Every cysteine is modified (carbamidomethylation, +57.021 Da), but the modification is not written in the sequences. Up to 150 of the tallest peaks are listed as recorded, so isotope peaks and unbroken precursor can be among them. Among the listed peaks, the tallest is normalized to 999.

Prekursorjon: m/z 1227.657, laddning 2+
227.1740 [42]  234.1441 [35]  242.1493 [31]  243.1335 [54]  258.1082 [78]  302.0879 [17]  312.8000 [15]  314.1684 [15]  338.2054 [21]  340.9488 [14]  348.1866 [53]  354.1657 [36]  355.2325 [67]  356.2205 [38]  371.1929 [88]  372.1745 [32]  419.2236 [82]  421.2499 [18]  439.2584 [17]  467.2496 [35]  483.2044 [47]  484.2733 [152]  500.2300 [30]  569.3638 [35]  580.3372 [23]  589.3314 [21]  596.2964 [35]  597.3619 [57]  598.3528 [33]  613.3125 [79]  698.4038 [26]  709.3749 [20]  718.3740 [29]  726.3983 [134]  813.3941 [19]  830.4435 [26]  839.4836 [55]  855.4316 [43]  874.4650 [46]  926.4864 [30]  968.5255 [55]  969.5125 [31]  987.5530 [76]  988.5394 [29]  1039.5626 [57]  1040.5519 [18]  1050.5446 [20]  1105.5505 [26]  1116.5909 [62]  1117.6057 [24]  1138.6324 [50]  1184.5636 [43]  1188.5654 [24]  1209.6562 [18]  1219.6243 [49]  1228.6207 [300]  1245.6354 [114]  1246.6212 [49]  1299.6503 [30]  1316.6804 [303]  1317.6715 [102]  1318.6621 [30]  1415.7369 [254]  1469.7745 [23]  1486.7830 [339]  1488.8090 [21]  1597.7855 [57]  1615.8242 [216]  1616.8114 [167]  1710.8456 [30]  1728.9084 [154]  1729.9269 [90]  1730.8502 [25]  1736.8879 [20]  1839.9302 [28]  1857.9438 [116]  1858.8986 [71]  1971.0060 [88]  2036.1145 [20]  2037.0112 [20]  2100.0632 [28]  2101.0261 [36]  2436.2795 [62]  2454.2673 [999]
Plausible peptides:
1) LLQELELEAVAEELREGIANSK 99%
Theoretical neutral mass: 2453.3013 Da
Intensity explained: 55%
Backbone bonds with an ion: 18 of 21
From protein: DNA-directed RNA polymerase subunit gamma (rpoC1, Q55085)
Protein positions: 196-217
Order not shown by the fragments: G17-I18, S21-K22
Explained peaks: y2 at 234.1441; y3 at 348.1866; y4 at 419.2236; y6 at 589.3314; y7 at 718.3740; y8 at 874.4650; y9 at 987.5530; y10 at 1116.5909; y11 at 1245.6354; y12 at 1316.6804; y13 at 1415.7369; y14 at 1486.7830; y15 at 1615.8242; y16 at 1728.9084; y17 at 1857.9438; y18 at 1971.0060; y19 at 2100.0632; y19++ at 1050.5446; b2 at 227.1740; b3 at 355.2325; b4 at 484.2733; b5 at 597.3619; b6 at 726.3983; b7 at 839.4836; b8 at 968.5255; b9 at 1039.5626; b10 at 1138.6324; b11 at 1209.6562; y12-NH3 at 1299.6503; y17-H2O at 1839.9302; y20-H2O++ at 1105.5505; b3-NH3 at 338.2054; b4-NH3 at 467.2496; b5-NH3 at 580.3372; b6-NH3 at 709.3749; a5 at 569.3638; a6 at 698.4038; internal-LQ at 242.1493; internal-EL at 243.1335; internal-QE at 258.1082; internal-LEA at 314.1684; internal-ELE-H2O at 354.1657; internal-LQE at 371.1929; internal-ELE at 372.1745; internal-QELE at 500.2300

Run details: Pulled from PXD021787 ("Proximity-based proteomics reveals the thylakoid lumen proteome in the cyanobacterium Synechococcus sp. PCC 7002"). The study's record names Synechococcus sp. and Picosynechococcus sp. PCC 7002. enzyme=trypsin. The peptides were measured on Q Exactive HF-X. Where isotope peaks gave a fragment's charge, it was converted to its singly charged m/z.